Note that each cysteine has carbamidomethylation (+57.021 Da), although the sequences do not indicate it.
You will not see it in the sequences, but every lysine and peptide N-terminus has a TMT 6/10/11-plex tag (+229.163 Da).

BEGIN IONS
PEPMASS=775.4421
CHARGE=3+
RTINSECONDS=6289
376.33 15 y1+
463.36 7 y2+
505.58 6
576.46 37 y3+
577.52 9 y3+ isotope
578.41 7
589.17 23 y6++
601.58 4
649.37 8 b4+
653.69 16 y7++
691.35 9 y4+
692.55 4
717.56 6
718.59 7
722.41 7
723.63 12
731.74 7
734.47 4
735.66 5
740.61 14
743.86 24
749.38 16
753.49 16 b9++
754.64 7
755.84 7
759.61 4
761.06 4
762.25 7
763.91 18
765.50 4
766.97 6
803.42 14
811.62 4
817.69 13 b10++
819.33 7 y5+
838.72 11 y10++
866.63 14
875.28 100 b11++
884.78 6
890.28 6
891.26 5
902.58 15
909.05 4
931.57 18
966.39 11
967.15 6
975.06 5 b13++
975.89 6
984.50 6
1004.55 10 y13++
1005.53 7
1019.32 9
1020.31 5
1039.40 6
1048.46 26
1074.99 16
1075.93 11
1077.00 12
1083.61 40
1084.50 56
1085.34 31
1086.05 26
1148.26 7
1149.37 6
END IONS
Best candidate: SFNALQEEKQDLSK (secure)
PTMs: only the fixed ones; Molecular formula: C94[13C]12H173N22[15N]3O32; Precursor error: +2.3 ppm; Bond coverage: 9 of 13; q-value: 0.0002; Protein: Golgin subfamily B member 1 (GOLGB1, Q14789); Observed mass: 2323.304 Da

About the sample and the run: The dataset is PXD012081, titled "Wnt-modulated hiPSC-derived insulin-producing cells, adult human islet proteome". Source organism: Homo sapiens. The sample: run type: fraction series; material: hiPSC-derived pancreatic endocrine cells and adult pancreatic islets (mixed in TMT pool); extract: basic pH reversed-phase peptide fraction. The digestion used trypsin. Which instrument and fragmentation? Orbitrap Fusion and CID. Fragment masses are of low resolution, good to about 0.5 m/z.